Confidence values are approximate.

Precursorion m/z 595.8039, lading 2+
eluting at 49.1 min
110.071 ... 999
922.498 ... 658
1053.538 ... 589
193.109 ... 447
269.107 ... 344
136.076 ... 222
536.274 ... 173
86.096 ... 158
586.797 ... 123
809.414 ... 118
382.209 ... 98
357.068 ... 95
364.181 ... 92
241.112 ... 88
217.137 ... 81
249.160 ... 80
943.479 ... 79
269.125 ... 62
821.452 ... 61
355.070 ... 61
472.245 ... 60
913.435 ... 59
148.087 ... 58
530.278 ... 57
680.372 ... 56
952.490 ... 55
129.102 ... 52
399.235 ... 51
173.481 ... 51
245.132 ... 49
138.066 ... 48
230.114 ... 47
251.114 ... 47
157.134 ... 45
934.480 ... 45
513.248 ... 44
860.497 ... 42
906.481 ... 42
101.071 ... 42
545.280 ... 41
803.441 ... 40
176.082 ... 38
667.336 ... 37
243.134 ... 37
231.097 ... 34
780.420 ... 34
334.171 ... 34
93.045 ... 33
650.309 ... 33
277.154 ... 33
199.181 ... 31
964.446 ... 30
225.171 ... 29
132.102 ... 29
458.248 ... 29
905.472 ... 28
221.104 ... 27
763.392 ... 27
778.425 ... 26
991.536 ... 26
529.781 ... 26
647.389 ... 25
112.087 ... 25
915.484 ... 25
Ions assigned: 680.372 [y5], 809.414 [y6], 922.498 [y7], 1053.538 [y8], 269.107 [b2], 667.336 [b5], 334.171 [b5++], 780.420 [b6], 943.479 [b7], 472.245 [b7++], 536.274 [b8++], 230.114 [y2-H2O], 231.097 [y2-NH3], 905.472 [y7-NH3], 364.181 [b3-H2O], 650.309 [b5-NH3], 763.392 [b6-NH3], 241.112 [a2], 915.484 [a7], 586.797 [precursor-H2O++], 217.137 [ML-CO internal], 243.134 [LE internal], 245.132 [ML internal], 249.160 [LY-CO internal], 277.154 [LY internal], 399.235 [LER internal], 530.278 [MLER internal], 86.096 [imm. L/I], 101.071 [imm. Q], 110.071 [imm. H], 112.087 [imm. R-NH3], 136.076 [imm. Y]
What it could be: {"HMLERLYQT": "99%"}
Molecular formula: C52H83N15O15S
Calculated monoisotopic mass: 1189.5914 Da
Precursor error: +1.6 ppm
Share of listed intensity explained: 71%
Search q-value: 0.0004
Taxon: Homo sapiens

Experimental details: Source organism: Homo sapiens. Sample details: run type: fraction series; strain: SK-N-MC expressing HLA-A*02:01; material: cells; health: Ewing sarcoma; treatment: interferon gamma; dose: 100 IU/mL; time: 24 h; extract: HLA class I peptides (bb7.2 immunoprecipitation); fraction: 7. Digestion protocol: none (no protease). Mass spectrometer: Orbitrap Fusion. Fragmentation method: HCD.